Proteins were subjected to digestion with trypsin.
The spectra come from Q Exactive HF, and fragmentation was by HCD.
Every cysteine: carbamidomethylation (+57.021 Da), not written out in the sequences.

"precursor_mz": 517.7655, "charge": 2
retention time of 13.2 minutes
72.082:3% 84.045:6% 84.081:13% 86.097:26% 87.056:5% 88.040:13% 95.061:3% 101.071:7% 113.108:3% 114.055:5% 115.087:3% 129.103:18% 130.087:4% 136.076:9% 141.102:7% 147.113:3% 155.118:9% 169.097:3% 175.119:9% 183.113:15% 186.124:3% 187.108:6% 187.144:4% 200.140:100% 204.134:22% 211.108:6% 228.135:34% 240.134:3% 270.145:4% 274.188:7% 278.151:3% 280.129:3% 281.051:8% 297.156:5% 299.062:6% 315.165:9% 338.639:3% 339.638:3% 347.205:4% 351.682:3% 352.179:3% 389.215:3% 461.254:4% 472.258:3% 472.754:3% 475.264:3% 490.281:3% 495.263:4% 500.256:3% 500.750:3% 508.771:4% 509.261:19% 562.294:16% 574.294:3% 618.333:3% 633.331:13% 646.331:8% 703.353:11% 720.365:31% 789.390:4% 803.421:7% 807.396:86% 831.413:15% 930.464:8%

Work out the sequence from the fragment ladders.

The 2+ precursor at m/z 517.7655 corresponds to a neutral mass of 1033.516 Da.

The y-ion series, read from the C-terminus, with a start of 19.018 (water plus a proton):
y1 175.119: +156.101 = R
y3 347.205: +172.086 = a gap, perhaps A + T
y4 475.264: +128.059 = Q
y5 562.294: +87.030 = S
y6 633.331: +71.037 = A
y7 720.365: +87.034 = S
y8 807.396: +87.031 = S
Difference between MH+ and the last y ion: 227.13 = a gap, perhaps A + R, or L/I + N, or Q + V

b ions: N-terminus first, starting mass one proton (1.007):
b2 228.135: +227.128 = a gap, perhaps A + R, or L/I + N, or Q + V
b3 315.165: +87.030 = S

From these steps alone: <227.128>SSASQ<172.086>R.

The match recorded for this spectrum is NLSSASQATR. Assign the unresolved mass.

NL weighs 227.127, for the gap of 227.128.
AT weighs 172.085, for the gap of 172.086.
Peptide mass: 1033.515 Da (calculated).

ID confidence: near certain, 99%
Annotation:
a2: 200.140
y8: 807.396
b2: 228.135
y7: 720.365
L/I immonium: 86.097
y5: 562.294
y6: 633.331
y1: 175.119
b3: 315.165
Q immonium: 101.071
Q-NH3 immonium: 84.045
b2-NH3: 211.108
b3-H2O: 297.156
a1: 87.056
y3: 347.205
y8-H2O: 789.390
y4: 475.264
y7-H2O(2+): 351.682